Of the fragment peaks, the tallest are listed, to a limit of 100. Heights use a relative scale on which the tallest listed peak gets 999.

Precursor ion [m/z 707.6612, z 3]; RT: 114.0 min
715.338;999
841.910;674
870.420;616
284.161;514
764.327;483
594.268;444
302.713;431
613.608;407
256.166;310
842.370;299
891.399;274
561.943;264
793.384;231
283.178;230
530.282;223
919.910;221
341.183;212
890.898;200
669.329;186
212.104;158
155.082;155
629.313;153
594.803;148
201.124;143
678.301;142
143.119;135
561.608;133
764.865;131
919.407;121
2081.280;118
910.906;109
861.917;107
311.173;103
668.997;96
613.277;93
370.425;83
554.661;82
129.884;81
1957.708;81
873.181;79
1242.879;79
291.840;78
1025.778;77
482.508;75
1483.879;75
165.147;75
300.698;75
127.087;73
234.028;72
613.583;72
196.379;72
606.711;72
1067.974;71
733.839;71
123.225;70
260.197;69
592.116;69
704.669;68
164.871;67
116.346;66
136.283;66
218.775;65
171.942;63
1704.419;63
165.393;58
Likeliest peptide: [Acetyl]-AGLGPGVGDS[Phospho]EGGPRPLFC[Carbamidomethyl]R [90%]
Calculated monoisotopic mass: 2119.9510 Da; Precursor error: +5.1 ppm; Explained intensity: 57%; Backbone bonds with an ion: 7 of 19; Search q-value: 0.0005; Measured neutral mass: 2119.962 Da; Stretches of unproven order: A1-L3, G6-V7, G8-D9, G12-R20
Interpreted peaks: 127.087 = int GP-CO, 155.082 = int GP, 212.104 = int GPG, 256.166 = a3+, 284.161 = b3+, 311.173 = int GPGV, 341.183 = b4+, 530.282 = y9++, 594.803 = y10++, 613.277 = y17+++, 629.313 = y11-H3PO4++, 678.301 = y11++, 715.338 = y13-H3PO4++, 764.327 = y13++, 764.865 = y14-H3PO4++, 793.384 = y15-H3PO4++, 841.910 = y16-H3PO4++, 842.370 = y15++, 870.420 = y17-H3PO4++, 890.898 = y16++, 891.399 = y16++ M+1, 919.407 = y17++, 919.910 = y17++ M+1

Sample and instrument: The biological material was derived from Homo sapiens. Conditions of this sample: material: brain tissue, perirhinal cortex; clinical group: Alzheimer's disease (Braak stage III-IV); extract: Fe(III)-IMAC phosphopeptide enrichment. Cleavage enzyme: trypsin. Instrument: Q Exactive HF (fragmentation by HCD).